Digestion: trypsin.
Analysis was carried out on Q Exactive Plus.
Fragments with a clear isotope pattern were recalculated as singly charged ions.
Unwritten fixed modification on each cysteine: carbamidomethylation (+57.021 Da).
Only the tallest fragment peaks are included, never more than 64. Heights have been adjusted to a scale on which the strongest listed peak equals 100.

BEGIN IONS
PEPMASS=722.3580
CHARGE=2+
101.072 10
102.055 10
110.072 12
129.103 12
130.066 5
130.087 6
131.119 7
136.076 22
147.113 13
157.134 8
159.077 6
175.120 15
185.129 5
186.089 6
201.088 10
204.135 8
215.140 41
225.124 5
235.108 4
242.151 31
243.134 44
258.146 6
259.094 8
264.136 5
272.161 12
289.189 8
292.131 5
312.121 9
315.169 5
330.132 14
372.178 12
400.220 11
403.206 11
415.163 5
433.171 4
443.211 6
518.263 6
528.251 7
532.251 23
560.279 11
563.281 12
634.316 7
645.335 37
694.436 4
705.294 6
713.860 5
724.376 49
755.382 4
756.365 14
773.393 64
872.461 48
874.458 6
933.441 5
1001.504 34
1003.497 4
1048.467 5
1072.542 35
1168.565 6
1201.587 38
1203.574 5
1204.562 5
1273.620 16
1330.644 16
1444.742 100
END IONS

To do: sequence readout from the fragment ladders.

For precursor m/z 722.3580 and charge 2+: neutral mass 1442.701 Da.

y series, read from the C-terminus, beginning at water plus a proton (19.018):
y1 175.120: +156.102 = R
y3 403.206: +228.086 = possibly M + P, or N + N (order not shown)
y4 532.251: +129.045 = E
y5 645.335: +113.084 = L/I
y6 773.393: +128.058 = Q
y7 872.461: +99.068 = V
y8 1001.504: +129.043 = E
y9 1072.542: +71.038 = A
y10 1201.587: +129.045 = E
Remaining mass between the last y ion and MH+: 242.12 = possibly E + L/I, or K + N (order not shown)

b ladder (N-terminus first), start = proton (1.007):
b2 243.134: +242.127 = possibly E + L/I, or K + N (order not shown)
b3 372.178: +129.044 = E
b4 443.211: +71.033 = A

The steps fix [gap 242.127]EAEVQLE[gap 228.086]R, where a mass stands for residues that they leave open. I and L are not distinguished.

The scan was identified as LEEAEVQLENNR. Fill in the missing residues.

- LE: calculated 242.127, observed 242.127
- NN: calculated 228.086, observed 228.086
Calculated mass 1442.700 Da; observed 1442.701 Da.

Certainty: 0.99
Fragment ions: 175.12 [y1+], 403.21 [y3+], 532.25 [y4+], 645.34 [y5+], 773.39 [y6+], 872.46 [y7+], 1001.50 [y8+], 1072.54 [y9+], 1201.59 [y10+], 243.13 [b2+], 372.18 [b3+], 443.21 [b4+], 755.38 [y6-H2O+], 756.37 [y6-NH3+], 225.12 [b2-H2O+], 215.14 [a2+], 201.09 [internal EA], 242.15 [internal QL], 259.09 [internal EE], 312.12 [internal EEA-H2O], 330.13 [internal EEA], 101.07 [immonium Q], 102.06 [immonium E]